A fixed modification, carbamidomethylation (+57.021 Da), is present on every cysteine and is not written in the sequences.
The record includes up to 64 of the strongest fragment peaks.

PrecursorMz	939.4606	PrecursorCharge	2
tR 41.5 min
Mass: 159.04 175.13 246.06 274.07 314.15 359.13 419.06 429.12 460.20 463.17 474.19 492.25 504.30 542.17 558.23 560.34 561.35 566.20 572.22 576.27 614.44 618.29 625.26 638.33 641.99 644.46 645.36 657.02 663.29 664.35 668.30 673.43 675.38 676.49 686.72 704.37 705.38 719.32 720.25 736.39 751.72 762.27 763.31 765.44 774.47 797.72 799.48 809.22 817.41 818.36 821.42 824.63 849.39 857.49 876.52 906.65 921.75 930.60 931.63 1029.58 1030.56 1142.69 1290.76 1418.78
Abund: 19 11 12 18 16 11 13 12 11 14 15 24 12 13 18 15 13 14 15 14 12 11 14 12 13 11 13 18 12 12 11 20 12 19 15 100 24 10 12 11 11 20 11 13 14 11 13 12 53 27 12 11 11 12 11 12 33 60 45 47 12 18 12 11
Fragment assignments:
ion	m/z
a2	246.06
b2	274.07
b4	460.20
y4	492.25
y11^2+	645.36
y6	704.37
y6 13C	705.38
b6	736.39
y13^2+	774.47
y7	817.41
y7 13C	818.36
a7	821.42
b7	849.39
y9	1029.58
y9 13C	1030.56
y10	1142.69
y12	1418.78
Peptide: WSGEEFLVILPDTDEK
P(correct): 0.99
PTMs: none
Theoretical neutral mass: 1876.9095 Da
Share of listed intensity explained: 36%
Cleavages seen: 9 of 15
Observed mass: 1876.907 Da

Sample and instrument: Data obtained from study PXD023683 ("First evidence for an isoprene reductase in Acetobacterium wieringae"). Experimental condition: organism: enrichment culture (Acetobacterium wieringae and Comamonas sp.); material: cells; medium: H2/bicarbonate minimal medium; treatment: isoprene; time: 10 days. Enzymatic digestion was performed using trypsin. Mass spectrometer: Orbitrap Fusion Lumos. Fragmentation method: HCD. Expect fragment mass errors of up to 0.5 m/z.